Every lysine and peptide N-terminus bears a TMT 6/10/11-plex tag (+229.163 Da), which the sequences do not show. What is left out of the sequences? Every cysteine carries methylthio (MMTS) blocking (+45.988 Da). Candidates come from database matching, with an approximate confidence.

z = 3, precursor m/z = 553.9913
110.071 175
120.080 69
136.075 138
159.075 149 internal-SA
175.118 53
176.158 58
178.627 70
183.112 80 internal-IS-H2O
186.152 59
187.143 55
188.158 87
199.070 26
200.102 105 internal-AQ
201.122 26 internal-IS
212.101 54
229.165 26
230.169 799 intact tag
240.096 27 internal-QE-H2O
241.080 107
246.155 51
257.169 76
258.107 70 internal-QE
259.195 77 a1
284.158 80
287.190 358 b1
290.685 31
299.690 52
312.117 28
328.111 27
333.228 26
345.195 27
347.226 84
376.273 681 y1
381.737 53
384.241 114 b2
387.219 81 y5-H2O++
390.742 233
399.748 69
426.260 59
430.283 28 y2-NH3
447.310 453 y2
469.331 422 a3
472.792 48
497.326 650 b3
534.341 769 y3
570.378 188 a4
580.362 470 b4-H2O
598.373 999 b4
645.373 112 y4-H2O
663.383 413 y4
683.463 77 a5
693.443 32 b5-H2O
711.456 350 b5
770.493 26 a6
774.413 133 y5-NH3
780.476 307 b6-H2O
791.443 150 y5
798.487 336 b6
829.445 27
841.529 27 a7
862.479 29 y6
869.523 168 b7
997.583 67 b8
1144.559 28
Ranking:
1. GPLTISAQESAK: high
Mods: only the fixed ones | Molecular formula: C67[13C]8H128N16[15N]2O23 | Calculated monoisotopic mass: 1658.9609 Da | Explained intensity: 82% | Organism: Rattus norvegicus | Residues whose order the peaks leave open: none

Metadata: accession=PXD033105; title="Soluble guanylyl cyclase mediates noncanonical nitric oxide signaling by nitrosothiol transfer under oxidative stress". The study's record names Mus musculus and Rattus norvegicus. Digestion enzyme: trypsin. Acquired on Q Exactive HF.